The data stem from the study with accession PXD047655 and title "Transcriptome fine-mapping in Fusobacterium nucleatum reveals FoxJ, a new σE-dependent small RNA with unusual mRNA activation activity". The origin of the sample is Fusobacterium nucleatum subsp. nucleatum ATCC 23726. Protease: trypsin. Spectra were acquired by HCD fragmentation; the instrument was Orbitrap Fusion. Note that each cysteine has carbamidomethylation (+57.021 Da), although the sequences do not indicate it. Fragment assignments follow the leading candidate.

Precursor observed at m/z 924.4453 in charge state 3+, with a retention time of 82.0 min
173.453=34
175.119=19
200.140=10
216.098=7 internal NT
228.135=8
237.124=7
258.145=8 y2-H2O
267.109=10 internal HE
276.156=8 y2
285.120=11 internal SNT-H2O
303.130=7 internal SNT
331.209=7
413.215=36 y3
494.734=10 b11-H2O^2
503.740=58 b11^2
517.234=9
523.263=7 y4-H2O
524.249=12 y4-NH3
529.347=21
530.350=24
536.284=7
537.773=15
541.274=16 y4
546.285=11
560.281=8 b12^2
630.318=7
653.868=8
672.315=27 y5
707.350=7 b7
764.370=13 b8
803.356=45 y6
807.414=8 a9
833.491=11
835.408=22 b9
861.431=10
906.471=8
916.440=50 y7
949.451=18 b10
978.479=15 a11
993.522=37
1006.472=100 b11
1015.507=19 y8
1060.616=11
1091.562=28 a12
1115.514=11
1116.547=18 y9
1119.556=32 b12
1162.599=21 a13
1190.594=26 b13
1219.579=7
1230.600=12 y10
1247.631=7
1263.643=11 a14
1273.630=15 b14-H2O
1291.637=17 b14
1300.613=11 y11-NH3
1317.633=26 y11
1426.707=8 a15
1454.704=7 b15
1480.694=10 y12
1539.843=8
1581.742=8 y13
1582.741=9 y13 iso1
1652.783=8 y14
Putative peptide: TRFTGSGGANGIATYSNTVIMMQHEK, probability 99%
Modified residues: none
Precursor error: -0.9 ppm
Order taken from the database: T1-G7, E25-K26